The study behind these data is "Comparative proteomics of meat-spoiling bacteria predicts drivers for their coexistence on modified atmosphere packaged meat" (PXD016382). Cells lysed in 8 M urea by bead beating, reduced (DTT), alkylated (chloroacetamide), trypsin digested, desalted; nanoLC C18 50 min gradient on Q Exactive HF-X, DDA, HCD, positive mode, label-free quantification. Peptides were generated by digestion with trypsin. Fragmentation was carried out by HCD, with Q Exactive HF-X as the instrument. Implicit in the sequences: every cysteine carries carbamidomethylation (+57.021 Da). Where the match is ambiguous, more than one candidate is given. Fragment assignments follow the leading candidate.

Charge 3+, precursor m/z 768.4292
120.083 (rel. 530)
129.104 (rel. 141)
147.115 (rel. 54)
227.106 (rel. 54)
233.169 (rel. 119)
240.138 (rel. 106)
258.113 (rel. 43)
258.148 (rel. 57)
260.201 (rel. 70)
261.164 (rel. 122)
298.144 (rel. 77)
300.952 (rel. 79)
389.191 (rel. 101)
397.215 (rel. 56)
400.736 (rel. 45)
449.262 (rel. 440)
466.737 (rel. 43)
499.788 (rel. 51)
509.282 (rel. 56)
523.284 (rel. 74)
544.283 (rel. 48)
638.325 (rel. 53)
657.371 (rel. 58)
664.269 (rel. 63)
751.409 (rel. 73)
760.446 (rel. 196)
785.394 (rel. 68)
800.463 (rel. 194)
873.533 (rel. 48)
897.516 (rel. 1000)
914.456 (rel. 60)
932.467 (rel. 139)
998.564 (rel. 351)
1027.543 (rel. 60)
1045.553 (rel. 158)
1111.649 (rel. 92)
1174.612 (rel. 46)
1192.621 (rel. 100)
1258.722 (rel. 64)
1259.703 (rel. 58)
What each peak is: immonium F 120.083; y_1-H2O 129.104; y_1 147.115; int(PE) 227.106; int(FI-CO) 233.169; b_2-H2O 240.138; b_2 258.148; y_2 260.201; int(FI) 261.164; int(PEA) 298.144; b_3 389.191; int(PEAV) 397.215; y_7++ 400.736; y_8++ 449.262; b_8++ 466.737; y_9++ 499.788; int(PPNLS) 509.282; b_9++ 523.284; int(PEAVF) 544.283; int(PPNLSE) 638.325; int(PEAVFI) 657.371; b_7 785.394; y_7 800.463; y_8 897.516; b_8-H2O 914.456; b_8 932.467; y_9 998.564; b_9-H2O 1027.543; b_9 1045.553; y_10 1111.649; b_10-H2O 1174.612; b_10 1192.621; y_11 1258.722
Candidate: EKMPEAVFIFLTPPNLSELK 99%
Elemental formula: C108H171N23O30S; Error: +16.3 ppm; Explained intensity: 89%; Bonds covered: 11 of 19; Stretches of unproven order: E1-K2, P4-V7, P14-E18